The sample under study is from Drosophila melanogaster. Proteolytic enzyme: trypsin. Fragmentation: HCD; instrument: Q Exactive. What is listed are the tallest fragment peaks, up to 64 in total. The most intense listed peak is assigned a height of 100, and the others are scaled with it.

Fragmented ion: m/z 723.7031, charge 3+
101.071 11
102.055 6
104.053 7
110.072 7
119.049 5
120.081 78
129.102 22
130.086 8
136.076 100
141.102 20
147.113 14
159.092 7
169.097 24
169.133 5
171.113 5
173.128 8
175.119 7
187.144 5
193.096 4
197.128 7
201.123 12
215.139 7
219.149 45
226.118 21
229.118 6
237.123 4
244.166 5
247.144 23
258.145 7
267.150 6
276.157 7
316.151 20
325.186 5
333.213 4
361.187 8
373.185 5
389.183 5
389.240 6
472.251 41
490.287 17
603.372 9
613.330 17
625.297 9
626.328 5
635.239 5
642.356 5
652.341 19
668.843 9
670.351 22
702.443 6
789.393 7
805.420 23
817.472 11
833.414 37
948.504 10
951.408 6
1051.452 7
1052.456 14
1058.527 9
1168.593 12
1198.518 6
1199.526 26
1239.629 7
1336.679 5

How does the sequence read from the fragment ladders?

At charge 3+, a precursor m/z of 723.7031 gives a neutral mass of 2168.087 Da.

y series from the C-terminal end, starting value H2O + H+ (19.018):
y1 147.113: +128.095 = K
y2 276.157: +129.044 = E
y3 389.240: +113.083 = L/I
y4 490.287: +101.047 = T
y5 603.372: +113.085 = L/I
y6 702.443: +99.071 = V
y7 817.472: +115.029 = D
y8 948.504: +131.032 = M
y10 1168.593: +220.089 = a gap consistent with G + Y
y11 1239.629: +71.036 = A
y12 1336.679: +97.050 = P
Gap between the last y ion and the whole peptide (MH+): 832.42 = a stretch that the mass alone does not identify

b ions in order from the N-terminus, measured from a proton (1.007):
b(n) 472.251: +471.244 = a stretch that the mass alone does not identify
b(n) 670.351: +198.100 = a gap consistent with P + T
b(n) 833.414: +163.063 = Y
b(n) 1058.527: +225.113 = a gap consistent with P + Q

From b 1058.527, y 1168.593 and the neutral mass: 57.02 = G
From b 1058.527, y 948.504 and the neutral mass: 163.07 = Y

Sequence with mass gaps: {471.244}{198.100}YPAGYMDVLTLEK. Any L could be I.

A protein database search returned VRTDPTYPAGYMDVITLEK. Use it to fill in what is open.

- VRTD: calculated 471.244, observed 471.244
- PT: calculated 198.100, observed 198.100
The peptide's calculated mass is 2168.082 Da.

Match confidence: firm, 99%
Ions assigned: immonium Y at 136.076, b2-NH3^2+ at 120.081, b4 at 472.251, b7 at 833.414, int PA at 169.097, a7 at 805.420, y1-H2O at 129.102, b6 at 670.351, int PAG at 226.118, int PA-CO at 141.102, b6-H2O at 652.341, y4 at 490.287, y1 at 147.113, y10 at 1168.593, y7 at 817.472, y8 at 948.504, y12^2+ at 668.843, y5 at 603.372, b10 at 1058.527, y1-NH3 at 130.086, y11 at 1239.629, int IT at 215.139, y2-H2O at 258.145, y2 at 276.157, int IT-H2O at 197.128, immonium M at 104.053, y3 at 389.240, immonium E at 102.055, y6 at 702.443, y12 at 1336.679, int IT-CO at 187.144, a6 at 642.356, int RTD at 373.185, int YPAG at 389.183